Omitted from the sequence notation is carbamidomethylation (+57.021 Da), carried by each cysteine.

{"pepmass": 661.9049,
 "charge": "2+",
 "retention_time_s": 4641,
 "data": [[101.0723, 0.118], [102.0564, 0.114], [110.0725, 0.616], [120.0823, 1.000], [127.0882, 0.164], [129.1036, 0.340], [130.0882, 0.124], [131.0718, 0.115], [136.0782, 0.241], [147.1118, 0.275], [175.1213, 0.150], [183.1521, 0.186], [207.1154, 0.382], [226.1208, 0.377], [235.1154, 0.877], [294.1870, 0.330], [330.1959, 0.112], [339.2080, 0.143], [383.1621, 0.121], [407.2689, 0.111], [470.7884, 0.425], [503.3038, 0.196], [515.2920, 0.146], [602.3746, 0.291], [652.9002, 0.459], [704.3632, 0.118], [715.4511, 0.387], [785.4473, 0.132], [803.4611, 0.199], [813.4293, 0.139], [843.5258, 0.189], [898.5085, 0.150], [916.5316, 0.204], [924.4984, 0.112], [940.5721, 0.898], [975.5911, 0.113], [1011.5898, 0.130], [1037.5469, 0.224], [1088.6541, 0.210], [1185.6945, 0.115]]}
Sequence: HPLEGAVVIIFK, secure, 99%
Elemental formula: C64H103N15O15
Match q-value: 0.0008
Protein match: CD166 antigen (ALCAM, Q13740)
Position in protein: 178-189
Order not shown by the fragments: H1-P2, E4-V7, V8-I9
Annotation: 102.0564 [imm. E] | 110.0725 [imm. H] | 120.0823 [imm. F] | 129.1036 [y1-H2O] | 130.0882 [y1-NH3] | 147.1118 [y1] | 235.1154 [b2] | 294.1870 [y2] | 330.1959 [b3-H2O] | 407.2689 [y3] | 652.9002 [p-H2O++] | 704.3632 [b7] | 898.5085 [b9-H2O] | 916.5316 [b9] | 975.5911 [y9] | 1011.5898 [b10-H2O] | 1088.6541 [y10]

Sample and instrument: The sample comes from Homo sapiens. Sample conditions: strain: HK-2; material: cells; treatment: sodium oxalate. The digesting enzyme was trypsin. The fragmentation method was HCD, and the measurements were made on Q Exactive.